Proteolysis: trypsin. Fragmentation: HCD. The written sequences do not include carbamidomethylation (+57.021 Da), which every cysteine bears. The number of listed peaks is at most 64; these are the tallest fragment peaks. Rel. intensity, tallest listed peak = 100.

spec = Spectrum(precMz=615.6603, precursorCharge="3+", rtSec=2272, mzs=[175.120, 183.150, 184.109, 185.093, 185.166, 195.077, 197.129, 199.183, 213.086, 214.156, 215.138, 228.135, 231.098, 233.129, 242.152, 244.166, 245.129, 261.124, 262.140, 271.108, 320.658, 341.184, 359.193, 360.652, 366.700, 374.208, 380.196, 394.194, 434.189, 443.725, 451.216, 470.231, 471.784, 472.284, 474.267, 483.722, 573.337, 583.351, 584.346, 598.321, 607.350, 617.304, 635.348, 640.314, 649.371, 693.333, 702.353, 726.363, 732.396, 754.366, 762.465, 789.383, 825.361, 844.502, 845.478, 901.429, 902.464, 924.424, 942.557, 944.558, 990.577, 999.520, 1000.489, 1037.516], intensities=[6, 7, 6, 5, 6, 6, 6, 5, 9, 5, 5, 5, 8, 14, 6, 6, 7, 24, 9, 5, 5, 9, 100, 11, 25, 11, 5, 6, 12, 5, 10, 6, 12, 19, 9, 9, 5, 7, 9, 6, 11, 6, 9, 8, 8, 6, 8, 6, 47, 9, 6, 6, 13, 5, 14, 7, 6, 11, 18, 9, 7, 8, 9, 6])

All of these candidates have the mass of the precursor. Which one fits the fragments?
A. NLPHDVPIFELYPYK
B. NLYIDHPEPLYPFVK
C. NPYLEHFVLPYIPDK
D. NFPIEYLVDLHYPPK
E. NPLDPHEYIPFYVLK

The answer is C.

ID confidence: 0.99
Assigned peaks:
a2 184.109
b2-NH3 195.077
internal PY-CO 233.129
internal PY 261.124
y2 262.140
y3-H2O 341.184
y3 359.193
y6(2+) 366.700
internal PYL 374.208
internal LEH 380.196
b7(2+) 451.216
b4-H2O 470.231
y4 472.284
b5 617.304
y5 635.348
internal PYLEH 640.314
a6 726.363
y6 732.396
b6 754.366
y7 845.478
b7 901.429
y8 944.558
b8 1000.489